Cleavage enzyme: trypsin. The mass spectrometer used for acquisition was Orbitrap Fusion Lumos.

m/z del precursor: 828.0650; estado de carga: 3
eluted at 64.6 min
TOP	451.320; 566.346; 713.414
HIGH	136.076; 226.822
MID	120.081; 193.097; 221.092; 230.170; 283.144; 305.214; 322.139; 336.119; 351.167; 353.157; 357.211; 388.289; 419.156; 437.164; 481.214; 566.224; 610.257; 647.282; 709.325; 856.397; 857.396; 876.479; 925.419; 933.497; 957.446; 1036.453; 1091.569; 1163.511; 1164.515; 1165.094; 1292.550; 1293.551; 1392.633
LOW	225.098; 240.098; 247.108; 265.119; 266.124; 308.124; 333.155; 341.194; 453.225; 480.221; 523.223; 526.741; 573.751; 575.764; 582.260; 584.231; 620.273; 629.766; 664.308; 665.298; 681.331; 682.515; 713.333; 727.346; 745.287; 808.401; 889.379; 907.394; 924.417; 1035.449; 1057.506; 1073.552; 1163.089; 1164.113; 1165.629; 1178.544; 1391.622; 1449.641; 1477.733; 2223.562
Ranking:
* DGYTFVSHQQEVGTGYFDK(tmtpro): confident, 99%
Modified residues: a TMTpro tag on K19
Error: -1.7 ppm
Explained intensity: 71%
Cleavages seen: 13 of 18
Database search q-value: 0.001
Precursor neutral mass: 2481.173 Da
Annotated peaks:
- 120.081: Imm-F
- 136.076: Imm-Y
- 193.097: int. GY-CO
- 221.092: int. GY
- 225.098: int. SH
- 247.108: int. YT-H2O
- 265.119: int. YT
- 266.124: int. HQ
- 305.214: intact tag
- 308.124: a3
- 322.139: int. GYT
- 336.119: b3
- 353.157: int. SHQ
- 357.211: y3^2
- 419.156: b4-H2O
- 437.164: b4
- 451.320: y1
- 481.214: int. SHQQ
- 523.223: int. HQQE
- 566.224: b5-H2O
- 566.346: y2
- 573.751: b10-NH3^2
- 582.260: b10^2
- 584.231: b5
- 665.298: b6-H2O
- 713.414: y3
- 876.479: y4
- 889.379: b8-H2O
- 907.394: b8
- 933.497: y5
- 1035.449: b9
- 1073.552: y7-H2O
- 1091.569: y7
- 1163.511: b10
- 1164.515: b10+i
- 1292.550: b11
- 1293.551: b11+i
- 1391.622: b12
- 1392.633: b12+i